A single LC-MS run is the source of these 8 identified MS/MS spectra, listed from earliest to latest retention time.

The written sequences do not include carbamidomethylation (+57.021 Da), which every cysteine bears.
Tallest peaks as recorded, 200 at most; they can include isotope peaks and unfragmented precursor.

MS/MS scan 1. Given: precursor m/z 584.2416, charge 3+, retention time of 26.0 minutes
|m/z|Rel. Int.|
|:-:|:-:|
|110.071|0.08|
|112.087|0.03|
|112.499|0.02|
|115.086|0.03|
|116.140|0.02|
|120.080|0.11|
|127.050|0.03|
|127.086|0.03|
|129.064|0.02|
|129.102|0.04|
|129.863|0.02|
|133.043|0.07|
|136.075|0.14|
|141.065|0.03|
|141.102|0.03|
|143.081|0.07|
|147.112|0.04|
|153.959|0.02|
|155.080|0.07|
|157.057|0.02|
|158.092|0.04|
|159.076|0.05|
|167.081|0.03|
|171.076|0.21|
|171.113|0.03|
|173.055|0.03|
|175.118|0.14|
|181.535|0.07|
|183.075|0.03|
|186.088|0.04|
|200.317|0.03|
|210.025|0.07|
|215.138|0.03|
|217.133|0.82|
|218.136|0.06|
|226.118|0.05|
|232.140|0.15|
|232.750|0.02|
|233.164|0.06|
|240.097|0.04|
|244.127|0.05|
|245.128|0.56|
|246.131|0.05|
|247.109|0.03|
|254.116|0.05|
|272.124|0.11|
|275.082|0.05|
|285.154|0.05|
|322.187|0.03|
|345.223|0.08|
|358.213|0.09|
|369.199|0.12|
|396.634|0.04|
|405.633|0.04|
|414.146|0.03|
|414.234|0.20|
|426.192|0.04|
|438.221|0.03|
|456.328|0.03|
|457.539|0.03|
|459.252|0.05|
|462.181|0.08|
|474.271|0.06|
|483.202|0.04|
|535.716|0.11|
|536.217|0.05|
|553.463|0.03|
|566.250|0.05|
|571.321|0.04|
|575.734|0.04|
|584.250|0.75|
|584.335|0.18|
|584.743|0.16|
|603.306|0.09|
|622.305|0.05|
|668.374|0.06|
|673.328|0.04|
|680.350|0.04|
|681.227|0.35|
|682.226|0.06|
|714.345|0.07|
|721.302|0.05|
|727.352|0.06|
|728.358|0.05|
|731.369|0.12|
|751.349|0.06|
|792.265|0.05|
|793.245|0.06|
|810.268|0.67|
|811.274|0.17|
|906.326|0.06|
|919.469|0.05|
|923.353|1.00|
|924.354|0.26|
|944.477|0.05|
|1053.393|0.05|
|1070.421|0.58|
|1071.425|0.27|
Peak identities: imm. R-NH3 at 112.087; imm. C(cam) at 133.043; y1-NH3 at 158.092; b2 at 173.055; y1 at 175.118; y2 at 232.140; y3 at 345.223; y4 at 474.271; y5 at 603.306; y6-NH3 at 714.345; y6 at 731.369; y9 at 944.477
Likeliest peptide: GDEGCGACGGVQEELGR (prob. 0.90)
Mods: only the fixed ones | Precursor mass error: -1.0 ppm | Bonds covered: 8 of 16 | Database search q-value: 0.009 | Measured neutral mass: 1749.703 Da

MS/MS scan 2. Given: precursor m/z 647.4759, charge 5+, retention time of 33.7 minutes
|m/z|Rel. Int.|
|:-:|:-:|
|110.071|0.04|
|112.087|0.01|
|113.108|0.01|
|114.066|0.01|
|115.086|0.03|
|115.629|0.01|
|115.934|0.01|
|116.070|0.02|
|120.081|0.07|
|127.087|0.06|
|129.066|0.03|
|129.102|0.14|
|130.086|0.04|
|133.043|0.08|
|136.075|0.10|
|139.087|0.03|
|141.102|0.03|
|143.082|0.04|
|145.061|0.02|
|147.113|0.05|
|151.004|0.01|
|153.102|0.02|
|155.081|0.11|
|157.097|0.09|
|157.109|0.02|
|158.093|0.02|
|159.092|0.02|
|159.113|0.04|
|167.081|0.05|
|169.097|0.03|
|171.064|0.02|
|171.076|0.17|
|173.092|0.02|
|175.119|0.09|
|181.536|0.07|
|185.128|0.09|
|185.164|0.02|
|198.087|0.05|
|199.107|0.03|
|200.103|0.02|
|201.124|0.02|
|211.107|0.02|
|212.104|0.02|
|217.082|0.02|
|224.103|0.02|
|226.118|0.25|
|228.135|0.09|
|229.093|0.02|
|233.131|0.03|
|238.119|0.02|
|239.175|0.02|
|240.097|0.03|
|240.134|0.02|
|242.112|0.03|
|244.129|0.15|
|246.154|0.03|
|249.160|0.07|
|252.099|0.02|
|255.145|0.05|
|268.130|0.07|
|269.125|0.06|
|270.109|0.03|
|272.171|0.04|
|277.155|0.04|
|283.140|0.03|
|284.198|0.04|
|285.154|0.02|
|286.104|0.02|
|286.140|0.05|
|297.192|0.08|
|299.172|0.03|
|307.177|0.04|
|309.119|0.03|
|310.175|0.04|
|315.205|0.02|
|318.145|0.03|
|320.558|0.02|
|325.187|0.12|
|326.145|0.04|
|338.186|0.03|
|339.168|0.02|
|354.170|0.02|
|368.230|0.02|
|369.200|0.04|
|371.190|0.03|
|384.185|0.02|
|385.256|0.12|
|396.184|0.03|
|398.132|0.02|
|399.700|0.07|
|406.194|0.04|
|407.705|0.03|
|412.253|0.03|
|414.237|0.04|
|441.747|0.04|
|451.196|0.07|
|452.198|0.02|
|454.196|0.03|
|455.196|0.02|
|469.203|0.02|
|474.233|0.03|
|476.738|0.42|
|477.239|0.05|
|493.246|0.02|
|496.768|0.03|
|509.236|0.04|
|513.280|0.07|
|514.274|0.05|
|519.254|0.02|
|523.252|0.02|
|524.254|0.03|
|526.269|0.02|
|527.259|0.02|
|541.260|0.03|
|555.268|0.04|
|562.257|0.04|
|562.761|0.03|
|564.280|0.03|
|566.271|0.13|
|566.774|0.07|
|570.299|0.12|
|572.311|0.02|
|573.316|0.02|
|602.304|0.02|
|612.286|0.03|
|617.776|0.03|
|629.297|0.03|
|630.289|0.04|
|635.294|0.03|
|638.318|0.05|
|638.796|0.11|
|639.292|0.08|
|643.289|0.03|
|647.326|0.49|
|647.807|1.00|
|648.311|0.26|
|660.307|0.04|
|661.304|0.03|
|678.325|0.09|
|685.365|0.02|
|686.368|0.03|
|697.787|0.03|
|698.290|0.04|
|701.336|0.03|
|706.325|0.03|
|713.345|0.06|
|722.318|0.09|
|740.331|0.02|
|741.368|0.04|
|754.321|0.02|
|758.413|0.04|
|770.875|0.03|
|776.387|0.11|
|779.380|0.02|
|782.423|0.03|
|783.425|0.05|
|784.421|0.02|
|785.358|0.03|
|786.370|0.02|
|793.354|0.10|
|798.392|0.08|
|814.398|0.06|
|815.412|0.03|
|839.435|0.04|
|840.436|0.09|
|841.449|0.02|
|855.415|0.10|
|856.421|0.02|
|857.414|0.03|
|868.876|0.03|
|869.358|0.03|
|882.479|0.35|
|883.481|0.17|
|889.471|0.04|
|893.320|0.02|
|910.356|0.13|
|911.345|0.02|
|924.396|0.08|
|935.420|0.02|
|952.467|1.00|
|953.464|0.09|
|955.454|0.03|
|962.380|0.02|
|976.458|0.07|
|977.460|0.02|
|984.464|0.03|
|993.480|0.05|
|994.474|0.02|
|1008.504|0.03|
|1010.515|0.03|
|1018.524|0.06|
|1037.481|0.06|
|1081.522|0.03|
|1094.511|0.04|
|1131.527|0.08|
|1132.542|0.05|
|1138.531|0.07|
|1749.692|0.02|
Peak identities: imm. H at 110.071; imm. F at 120.081; y1-H2O at 129.102; y1-NH3 at 130.086; a1 at 133.043; y1 at 147.113; y4 at 451.196; y4 isotope at 452.198; b8-H2O^2 at 454.196; y5 at 564.280; b11^2 at 617.776; y6-H2O at 660.307; y6 at 678.325; b12^2 at 697.787; b12^2 isotope at 698.290; b13^2 at 754.321; b15^2 at 868.876; y9 at 993.480; y10 at 1094.511
Likeliest peptide: CPPGFTQHHTACIDNNECTSDINLCGSK (prob. 0.90)
Mods: only the fixed ones | Precursor mass error: +0.0 ppm | Bonds covered: 10 of 27 | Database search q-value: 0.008 | Measured neutral mass: 3232.343 Da

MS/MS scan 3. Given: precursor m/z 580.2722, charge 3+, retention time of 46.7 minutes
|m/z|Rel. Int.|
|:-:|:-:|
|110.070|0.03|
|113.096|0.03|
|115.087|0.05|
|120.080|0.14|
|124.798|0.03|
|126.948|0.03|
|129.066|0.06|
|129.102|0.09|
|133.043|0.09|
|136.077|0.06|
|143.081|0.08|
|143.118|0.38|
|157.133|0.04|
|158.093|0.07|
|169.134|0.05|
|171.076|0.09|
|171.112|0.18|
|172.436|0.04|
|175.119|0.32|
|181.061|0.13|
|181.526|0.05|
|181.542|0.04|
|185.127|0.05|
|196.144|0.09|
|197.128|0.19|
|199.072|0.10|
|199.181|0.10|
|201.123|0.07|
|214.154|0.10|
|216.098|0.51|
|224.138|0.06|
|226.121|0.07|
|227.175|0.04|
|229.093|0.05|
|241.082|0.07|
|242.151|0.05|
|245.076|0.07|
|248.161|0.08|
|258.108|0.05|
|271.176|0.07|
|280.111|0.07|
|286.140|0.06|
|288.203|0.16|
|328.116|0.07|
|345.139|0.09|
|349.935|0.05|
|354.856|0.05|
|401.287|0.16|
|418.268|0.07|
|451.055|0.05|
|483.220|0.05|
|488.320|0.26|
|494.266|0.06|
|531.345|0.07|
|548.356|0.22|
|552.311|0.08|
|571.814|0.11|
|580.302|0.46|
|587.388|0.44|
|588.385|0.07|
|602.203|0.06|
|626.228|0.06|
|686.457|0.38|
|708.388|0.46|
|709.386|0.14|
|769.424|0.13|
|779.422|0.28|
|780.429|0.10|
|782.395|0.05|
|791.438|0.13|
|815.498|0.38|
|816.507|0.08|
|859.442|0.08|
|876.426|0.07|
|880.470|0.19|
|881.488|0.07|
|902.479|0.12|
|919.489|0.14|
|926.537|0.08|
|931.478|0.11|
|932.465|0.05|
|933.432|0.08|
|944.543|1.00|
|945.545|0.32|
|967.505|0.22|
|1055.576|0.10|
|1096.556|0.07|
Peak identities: imm. F at 120.080; imm. C(cam) at 133.043; a2 at 143.118; y1-NH3 at 158.093; b2 at 171.112; y1 at 175.119; y2-NH3 at 271.176; b3 at 286.140; y2 at 288.203; y3 at 401.287; y4 at 548.356; y5 at 708.388; y5 isotope at 709.386; y6 at 779.422; y6 isotope at 780.429; y7 at 880.470; y8 at 967.505; y9 at 1096.556
Likeliest peptide: AVDENNESTACFLIR (prob. 0.99)
Mods: only the fixed ones | Precursor mass error: -2.5 ppm | Bonds covered: 11 of 14 | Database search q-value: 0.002 | Measured neutral mass: 1737.795 Da
Another precursor seems to contribute: SQEEVVSLLR (2+), giving b2 at 216.098; b3 at 345.139; y4 at 488.320; y5 at 587.388; y6 at 686.457; y7 at 815.498; y8 at 944.543

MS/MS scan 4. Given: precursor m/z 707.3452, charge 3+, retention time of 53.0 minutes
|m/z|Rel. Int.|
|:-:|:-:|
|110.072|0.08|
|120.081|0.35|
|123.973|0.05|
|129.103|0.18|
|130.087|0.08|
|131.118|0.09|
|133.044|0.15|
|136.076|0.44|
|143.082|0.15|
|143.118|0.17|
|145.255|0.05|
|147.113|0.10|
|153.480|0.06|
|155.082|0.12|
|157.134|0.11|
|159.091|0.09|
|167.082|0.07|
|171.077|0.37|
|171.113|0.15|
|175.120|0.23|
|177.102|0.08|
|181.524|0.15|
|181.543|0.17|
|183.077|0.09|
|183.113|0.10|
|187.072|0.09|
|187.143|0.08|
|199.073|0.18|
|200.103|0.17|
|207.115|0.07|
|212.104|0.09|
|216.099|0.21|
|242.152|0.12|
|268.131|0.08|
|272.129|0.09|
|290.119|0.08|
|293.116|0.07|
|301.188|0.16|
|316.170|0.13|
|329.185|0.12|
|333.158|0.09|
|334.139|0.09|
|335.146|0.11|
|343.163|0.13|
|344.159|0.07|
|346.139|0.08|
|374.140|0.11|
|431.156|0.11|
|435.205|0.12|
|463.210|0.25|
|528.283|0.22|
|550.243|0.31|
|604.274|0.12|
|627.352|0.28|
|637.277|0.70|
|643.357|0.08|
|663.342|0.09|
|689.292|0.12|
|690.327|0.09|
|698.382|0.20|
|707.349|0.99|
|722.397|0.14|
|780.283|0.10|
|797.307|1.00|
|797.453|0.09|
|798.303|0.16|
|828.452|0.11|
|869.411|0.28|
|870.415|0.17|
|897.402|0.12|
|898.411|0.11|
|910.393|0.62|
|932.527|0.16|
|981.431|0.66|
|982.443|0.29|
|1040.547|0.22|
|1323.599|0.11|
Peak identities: imm. C(cam) at 133.044; internal VA-CO at 143.118; internal VA at 171.113; y1 at 175.120; b2-NH3 at 183.077; internal DA at 187.072; b2 at 200.103; internal QS at 216.099; internal QL at 242.152; internal SQL at 329.185; y2 at 335.146; internal AVGD at 343.163; internal QSQ at 344.159; y4 at 463.210; b5 at 528.283; y5 at 550.243; b6 at 627.352; y6 at 637.277; b7 at 698.382; precursor^3 at 707.349; y7-NH3 at 780.283; y7 at 797.307; b8 at 797.453; y7 isotope at 798.303; y8 at 910.393; y9 at 981.431; y9 isotope at 982.443; b11 at 1040.547; y13 at 1323.599
Likeliest peptide: AQSQLVAVGDAVALCSSGACR (prob. 0.99)
Mods: only the fixed ones | Precursor mass error: -0.6 ppm | Bonds covered: 14 of 20 | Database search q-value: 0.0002 | Measured neutral mass: 2119.014 Da

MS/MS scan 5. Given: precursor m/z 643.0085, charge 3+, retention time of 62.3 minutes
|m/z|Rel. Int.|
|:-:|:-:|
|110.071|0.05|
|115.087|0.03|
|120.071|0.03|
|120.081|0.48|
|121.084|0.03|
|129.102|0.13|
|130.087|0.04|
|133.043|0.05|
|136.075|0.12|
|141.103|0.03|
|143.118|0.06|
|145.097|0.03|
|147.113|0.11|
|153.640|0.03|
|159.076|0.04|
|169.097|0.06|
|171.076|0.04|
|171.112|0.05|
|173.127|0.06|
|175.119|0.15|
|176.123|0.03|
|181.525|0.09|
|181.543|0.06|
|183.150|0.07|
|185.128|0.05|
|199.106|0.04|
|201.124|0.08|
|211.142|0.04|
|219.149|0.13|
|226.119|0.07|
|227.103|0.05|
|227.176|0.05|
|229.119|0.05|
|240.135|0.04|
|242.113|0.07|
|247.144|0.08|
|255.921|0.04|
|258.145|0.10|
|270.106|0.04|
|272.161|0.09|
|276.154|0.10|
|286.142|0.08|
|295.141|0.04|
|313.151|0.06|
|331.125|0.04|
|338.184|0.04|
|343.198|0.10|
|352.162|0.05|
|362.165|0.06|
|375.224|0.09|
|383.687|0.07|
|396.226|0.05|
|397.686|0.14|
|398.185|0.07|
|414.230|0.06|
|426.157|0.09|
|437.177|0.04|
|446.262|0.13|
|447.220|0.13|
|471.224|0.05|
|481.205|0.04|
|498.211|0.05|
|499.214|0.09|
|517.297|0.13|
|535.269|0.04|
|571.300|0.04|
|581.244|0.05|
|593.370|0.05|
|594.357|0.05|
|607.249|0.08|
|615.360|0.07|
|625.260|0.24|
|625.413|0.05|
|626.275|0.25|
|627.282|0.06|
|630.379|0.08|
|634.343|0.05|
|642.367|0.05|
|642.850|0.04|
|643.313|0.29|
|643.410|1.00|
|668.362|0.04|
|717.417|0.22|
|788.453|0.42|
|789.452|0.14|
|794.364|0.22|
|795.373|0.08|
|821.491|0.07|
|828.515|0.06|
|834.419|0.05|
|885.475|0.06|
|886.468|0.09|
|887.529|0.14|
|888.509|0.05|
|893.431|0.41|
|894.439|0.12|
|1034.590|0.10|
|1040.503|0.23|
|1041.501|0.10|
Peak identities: imm. H at 110.071; imm. F at 120.081; imm. F isotope at 121.084; y1-H2O at 129.102; y1-NH3 at 130.087; imm. C(cam) at 133.043; internal PA-CO at 141.103; internal AV-CO at 143.118; y1 at 147.113; internal AS at 159.076; internal PA at 169.097; internal AV at 171.112; a2 at 173.127; internal LA at 185.128; b2 at 201.124; internal VF-CO at 219.149; internal QP at 226.119; internal VE at 229.119; internal VF at 247.144; y2-H2O at 258.145; internal ASL at 272.161; y2 at 276.154; b3 at 338.184; internal ASLA at 343.198; b6^2 at 362.165; y3 at 375.224; internal QPAV at 396.226; b7^2 at 397.686; b7^2 isotope at 398.185; internal HCQ at 426.157; y4 at 446.262; b8^2 at 447.220; b4 at 498.211; y5 at 517.297; b5 at 626.275; b5 isotope at 627.282; y6 at 630.379; y7 at 717.417; y8 at 788.453; y8 isotope at 789.452; b7 at 794.364; b7 isotope at 795.373; y9 at 887.529; b8 at 893.431; b8 isotope at 894.439; y10 at 1034.590; b9 at 1040.503; b9 isotope at 1041.501
Likeliest peptide: TVHCQPAVFVASLAAVEK (prob. 0.99)
Mods: only the fixed ones | Precursor mass error: +0.2 ppm | Bonds covered: 16 of 17 | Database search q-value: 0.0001 | Measured neutral mass: 1926.004 Da

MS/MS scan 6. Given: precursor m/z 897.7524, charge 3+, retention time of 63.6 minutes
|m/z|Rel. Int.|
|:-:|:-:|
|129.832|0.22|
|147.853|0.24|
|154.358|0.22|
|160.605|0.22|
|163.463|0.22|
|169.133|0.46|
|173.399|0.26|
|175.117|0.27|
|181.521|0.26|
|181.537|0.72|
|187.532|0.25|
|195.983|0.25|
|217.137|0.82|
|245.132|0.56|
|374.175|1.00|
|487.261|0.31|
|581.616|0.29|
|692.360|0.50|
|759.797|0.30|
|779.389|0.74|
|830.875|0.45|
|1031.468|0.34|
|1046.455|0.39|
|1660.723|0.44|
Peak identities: y1 at 175.117; a2 at 217.137; b2 at 245.132; b3 at 374.175; b4 at 487.261; y5 at 692.360; y6 at 779.389; y14^2 at 830.875; y8 at 1031.468; y18^2 at 1046.455; y14 at 1660.723
Likeliest peptide: LMELLNETSPSSQETHDSPFCLR (prob. 0.90)
Mods: only the fixed ones | Precursor mass error: +1.4 ppm | Bonds covered: 9 of 22 | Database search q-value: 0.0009 | Measured neutral mass: 2690.235 Da

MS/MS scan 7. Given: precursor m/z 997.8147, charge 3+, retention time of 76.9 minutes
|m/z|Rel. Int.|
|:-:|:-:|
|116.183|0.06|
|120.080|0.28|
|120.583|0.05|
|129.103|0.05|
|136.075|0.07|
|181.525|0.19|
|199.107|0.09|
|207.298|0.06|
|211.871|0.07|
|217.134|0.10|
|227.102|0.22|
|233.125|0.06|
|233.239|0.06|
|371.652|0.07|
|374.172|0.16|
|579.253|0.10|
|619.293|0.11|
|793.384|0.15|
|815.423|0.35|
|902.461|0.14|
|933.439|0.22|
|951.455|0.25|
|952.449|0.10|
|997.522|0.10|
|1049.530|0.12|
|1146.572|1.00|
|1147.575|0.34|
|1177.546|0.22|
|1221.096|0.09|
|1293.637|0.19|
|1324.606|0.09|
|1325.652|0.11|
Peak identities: imm. F at 120.080; internal TP at 199.107; internal PE at 227.102; internal PEF at 374.172; b6 at 579.253; y5 at 619.293; b8 at 793.384; y7 at 815.423; y8 at 902.461; b10-H2O at 933.439; b10 at 951.455; y9 at 1049.530; y10 at 1146.572; y10 isotope at 1147.575; b12 at 1177.546; y11 at 1293.637; b13 at 1324.606
Likeliest peptide: ATGPHDTLGTPEFLSSSFPFSPVGNLCR (prob. 0.90)
Mods: only the fixed ones | Precursor mass error: -0.3 ppm | Bonds covered: 11 of 27 | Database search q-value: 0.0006 | Measured neutral mass: 2990.422 Da

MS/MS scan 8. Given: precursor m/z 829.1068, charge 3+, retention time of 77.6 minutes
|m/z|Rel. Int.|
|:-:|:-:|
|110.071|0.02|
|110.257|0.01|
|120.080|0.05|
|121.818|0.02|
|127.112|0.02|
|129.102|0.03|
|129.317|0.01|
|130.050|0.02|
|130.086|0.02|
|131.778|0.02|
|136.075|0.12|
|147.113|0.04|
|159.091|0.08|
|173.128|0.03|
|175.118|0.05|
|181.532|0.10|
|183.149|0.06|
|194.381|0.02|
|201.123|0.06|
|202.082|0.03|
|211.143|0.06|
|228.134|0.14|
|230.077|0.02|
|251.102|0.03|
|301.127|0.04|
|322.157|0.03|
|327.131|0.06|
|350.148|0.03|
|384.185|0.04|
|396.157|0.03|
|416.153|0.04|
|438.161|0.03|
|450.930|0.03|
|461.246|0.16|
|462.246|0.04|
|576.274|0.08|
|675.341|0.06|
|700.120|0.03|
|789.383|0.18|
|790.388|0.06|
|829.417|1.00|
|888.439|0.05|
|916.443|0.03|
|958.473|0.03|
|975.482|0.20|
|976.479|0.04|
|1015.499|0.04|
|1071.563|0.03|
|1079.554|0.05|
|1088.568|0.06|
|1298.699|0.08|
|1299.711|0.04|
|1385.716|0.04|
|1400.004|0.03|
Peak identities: imm. W at 159.091; internal VT-CO at 173.128; y1 at 175.118; internal PL-CO at 183.149; internal VT at 201.123; internal PL at 211.143; b2 at 228.134; internal WN at 301.127; y4 at 461.246; y4 isotope at 462.246; y5 at 576.274; y6 at 675.341; y7 at 789.383; y7 isotope at 790.388; b8 at 916.443; y9 at 975.482; y9 isotope at 976.479; y10 at 1088.568; y12 at 1298.699; y12 isotope at 1299.711
Likeliest peptide: LNVTSTWNLASPLLSVNVDGTQR (prob. 0.99)
Mods: none | Precursor mass error: +0.5 ppm | Bonds covered: 10 of 22 | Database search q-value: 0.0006 | Measured neutral mass: 2484.299 Da

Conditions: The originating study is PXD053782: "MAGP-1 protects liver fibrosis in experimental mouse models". The biological material was derived from Mus musculus. Sample details: material: liver extracellular matrix scaffold; genotype: wild type (Mfap2+/+ littermate); treatment: carbon tetrachloride (CCl4) injection; time: 8 weeks of CCl4; extract: decellularized insoluble matrix, in-solution digest. Proteins were cut into peptides with trypsin. The spectra come from LTQ Orbitrap Elite, and fragmentation was by HCD.